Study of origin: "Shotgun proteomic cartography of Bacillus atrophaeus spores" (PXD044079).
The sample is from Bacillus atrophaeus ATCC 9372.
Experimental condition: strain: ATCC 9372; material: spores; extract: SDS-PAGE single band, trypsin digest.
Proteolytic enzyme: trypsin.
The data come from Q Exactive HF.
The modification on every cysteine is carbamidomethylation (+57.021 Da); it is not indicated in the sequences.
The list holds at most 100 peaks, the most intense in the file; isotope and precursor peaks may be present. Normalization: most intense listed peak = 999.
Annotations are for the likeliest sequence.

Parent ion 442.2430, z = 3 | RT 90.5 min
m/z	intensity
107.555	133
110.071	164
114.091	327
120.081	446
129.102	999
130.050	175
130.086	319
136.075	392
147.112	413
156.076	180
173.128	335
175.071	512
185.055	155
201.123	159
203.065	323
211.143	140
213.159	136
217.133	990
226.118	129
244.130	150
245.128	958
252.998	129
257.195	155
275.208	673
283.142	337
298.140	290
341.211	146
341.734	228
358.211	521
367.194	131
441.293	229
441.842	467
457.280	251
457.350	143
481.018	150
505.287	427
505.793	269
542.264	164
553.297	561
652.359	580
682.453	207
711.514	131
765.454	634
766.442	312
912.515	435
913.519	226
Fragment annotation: imm(F) 120.081 | y1-H2O 129.102 | y1-NH3 130.086 | imm(Y) 136.075 | y1 147.112 | int(SI-CO) 173.128 | a2 175.071 | b2-H2O 185.055 | int(SI) 201.123 | b2 203.065 | int(IP) 211.143 | int(LV) 213.159 | int(PF-CO) 217.133 | int(DK) 244.130 | int(PF) 245.128 | y2-H2O 257.195 | y2 275.208 | b3-H2O 298.140 | int(IPF) 358.211 | int(PFLV) 457.280 | y8++ 505.287 | y8++ isotope 505.793 | b5-H2O 542.264 | y4 553.297 | y5 652.359 | y6 765.454 | y7 912.515 | y7 isotope 913.519
Top candidate: DSIPFLVYDKK (0.99)
Molecular formula: C63H97N13O18; Precursor mass error: -0.2 ppm; Intensity explained: 76%; Backbone bonds with an ion: 8 of 10; Protein: Outer spore coat protein (Insoluble fraction) (BATR1942_03520, A0ABM5LUY9); Protein positions: 49-59; Organism: Bacillus atrophaeus; Order not fixed by the main ion series: D1-S2, Y8-D9